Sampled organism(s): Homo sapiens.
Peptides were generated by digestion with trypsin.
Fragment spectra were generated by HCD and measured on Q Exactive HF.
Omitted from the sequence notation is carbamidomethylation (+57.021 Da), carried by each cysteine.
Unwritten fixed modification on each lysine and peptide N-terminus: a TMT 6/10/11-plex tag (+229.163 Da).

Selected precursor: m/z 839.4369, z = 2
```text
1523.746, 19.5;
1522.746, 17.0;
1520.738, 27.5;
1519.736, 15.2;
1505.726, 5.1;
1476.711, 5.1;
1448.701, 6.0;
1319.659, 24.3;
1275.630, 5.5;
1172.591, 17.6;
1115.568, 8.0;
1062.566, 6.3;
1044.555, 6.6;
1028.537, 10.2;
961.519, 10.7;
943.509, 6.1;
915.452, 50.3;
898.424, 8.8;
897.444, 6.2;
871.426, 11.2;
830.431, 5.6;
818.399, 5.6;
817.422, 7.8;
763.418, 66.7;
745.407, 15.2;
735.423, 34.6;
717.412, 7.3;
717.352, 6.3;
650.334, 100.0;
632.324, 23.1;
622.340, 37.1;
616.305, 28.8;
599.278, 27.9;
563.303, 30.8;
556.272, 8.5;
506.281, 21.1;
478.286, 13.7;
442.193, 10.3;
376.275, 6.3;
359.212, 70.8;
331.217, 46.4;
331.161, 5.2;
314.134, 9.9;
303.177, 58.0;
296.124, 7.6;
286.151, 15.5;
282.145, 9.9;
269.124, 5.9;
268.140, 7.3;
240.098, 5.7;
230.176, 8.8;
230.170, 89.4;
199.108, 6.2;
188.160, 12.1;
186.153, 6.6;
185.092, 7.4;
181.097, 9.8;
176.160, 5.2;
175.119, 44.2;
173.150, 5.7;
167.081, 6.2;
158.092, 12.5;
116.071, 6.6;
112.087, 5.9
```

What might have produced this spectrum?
{"EFGSLPTTPSEQR": 0.99}

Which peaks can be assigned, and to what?
- 112.09: immonium R-NH3
- 158.09: y(1)-NH3
- 167.08: int. PS-H2O
- 175.12: y(1)
- 181.10: int. PT-H2O
- 185.09: int. PS
- 199.11: int. PT
- 230.17: intact tag
- 286.15: y(2)-NH3
- 296.12: int. PSE-H2O
- 303.18: y(2)
- 314.13: int. PSE
- 331.22: a(1)
- 359.21: b(1)
- 442.19: int. PSEQ
- 478.29: a(2)
- 506.28: b(2)
- 563.30: b(3)
- 599.28: y(5)-NH3
- 616.31: y(5)
- 622.34: a(4)
- 632.32: b(4)-H2O
- 650.33: b(4)
- 717.35: y(6)
- 735.42: a(5)
- 745.41: b(5)-H2O
- 763.42: b(5)
- 818.40: y(7)
- 830.43: prec-H2O++
- 897.44: y(8)-H2O
- 898.42: y(8)-NH3
- 915.45: y(8)
- 943.51: b(7)-H2O
- 961.52: b(7)
- 1028.54: y(9)
- 1044.56: b(8)-H2O
- 1062.57: b(8)
- 1115.57: y(10)
- 1172.59: y(11)
- 1319.66: y(12)

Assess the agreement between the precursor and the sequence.
Against the calculated m/z of 839.4359, the error is +1.2 ppm.

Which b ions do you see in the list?
b1, b2, b3, b4, b5, b7 and b8.

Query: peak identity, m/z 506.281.
That peak, m/z 506.281, is b(2): the first 2 residues (EF), charge 1+.

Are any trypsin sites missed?
There are none.